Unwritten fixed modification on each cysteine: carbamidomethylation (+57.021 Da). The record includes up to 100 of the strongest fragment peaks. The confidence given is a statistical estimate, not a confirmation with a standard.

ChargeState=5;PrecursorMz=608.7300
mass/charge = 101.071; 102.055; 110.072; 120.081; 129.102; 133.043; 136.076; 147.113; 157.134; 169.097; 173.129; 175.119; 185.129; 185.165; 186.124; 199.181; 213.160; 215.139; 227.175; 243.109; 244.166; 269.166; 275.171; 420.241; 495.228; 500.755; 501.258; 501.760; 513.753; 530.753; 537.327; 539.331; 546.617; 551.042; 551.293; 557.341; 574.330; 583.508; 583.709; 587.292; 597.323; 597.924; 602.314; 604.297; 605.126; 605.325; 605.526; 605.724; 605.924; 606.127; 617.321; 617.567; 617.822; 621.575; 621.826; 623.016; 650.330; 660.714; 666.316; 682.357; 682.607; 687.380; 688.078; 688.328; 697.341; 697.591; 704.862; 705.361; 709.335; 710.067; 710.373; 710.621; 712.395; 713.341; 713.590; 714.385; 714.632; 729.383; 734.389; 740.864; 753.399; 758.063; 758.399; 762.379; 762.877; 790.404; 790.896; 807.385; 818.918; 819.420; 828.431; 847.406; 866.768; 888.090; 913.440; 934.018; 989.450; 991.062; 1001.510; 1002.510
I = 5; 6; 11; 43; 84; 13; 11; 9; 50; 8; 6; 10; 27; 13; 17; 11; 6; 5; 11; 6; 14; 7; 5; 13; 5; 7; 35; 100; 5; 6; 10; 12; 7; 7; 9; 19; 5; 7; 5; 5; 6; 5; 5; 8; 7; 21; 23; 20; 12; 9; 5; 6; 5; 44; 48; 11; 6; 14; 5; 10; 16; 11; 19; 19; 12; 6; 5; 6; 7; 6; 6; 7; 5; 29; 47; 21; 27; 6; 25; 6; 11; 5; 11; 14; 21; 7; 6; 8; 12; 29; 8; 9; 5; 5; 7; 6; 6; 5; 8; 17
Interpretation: GKKKDPNAPKRPPSAFFLFCSEHRPK
Estimated probability: 90%
PTMs: only the fixed ones; Formula: C138H215N41O35S; Monoisotopic mass: 3038.6025 Da; Error: +3.7 ppm; Explained intensity: 34%; Cleavages seen: 13 of 25; Protein's organism: Homo sapiens; Neutral mass: 3038.614 Da
Marked peaks: 129.102 [y1-H2O] | 120.081 [immonium F] | 734.389 [y18+++] | 605.526 [precursor-NH3^5 isotope] | 605.325 [precursor-NH3^5] | 605.724 [precursor-NH3^5 2nd isotope] | 557.341 [b5] | 186.124 [b2] | 660.714 [b18+++] | 244.166 [y2] | 133.043 [immonium C(cam)] | 420.241 [b8++] | 539.331 [b5-H2O] | 605.924 [precursor-NH3^5 3rd isotope] | 623.016 [b17+++] | 110.072 [immonium H] | 758.399 [y19+++ isotope] | 753.399 [y6] | 537.327 [y4] | 147.113 [y1] | 828.431 [y21+++] | 169.097 [b2-NH3] | 913.440 [y7] | 605.126 [precursor-H2O^5] | 269.166 [y4++] | 597.323 [y25^5] | 934.018 [b17++] | 530.753 [y8++] | 102.055 [immonium E] | 758.063 [y19+++] | 866.768 [y22+++] | 587.292 [y9++]

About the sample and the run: This sample is of Homo sapiens origin. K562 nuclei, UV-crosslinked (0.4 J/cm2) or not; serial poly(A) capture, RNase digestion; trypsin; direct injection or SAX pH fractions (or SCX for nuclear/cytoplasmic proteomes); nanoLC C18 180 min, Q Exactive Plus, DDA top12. The sample: strain: K562; material: cytoplasmic fraction; extract: total protein; method: nanoLC-MS/MS Q Exactive Plus, data-dependent; fraction: unfractionated. Proteolysis was carried out with trypsin. Fragmentation: HCD.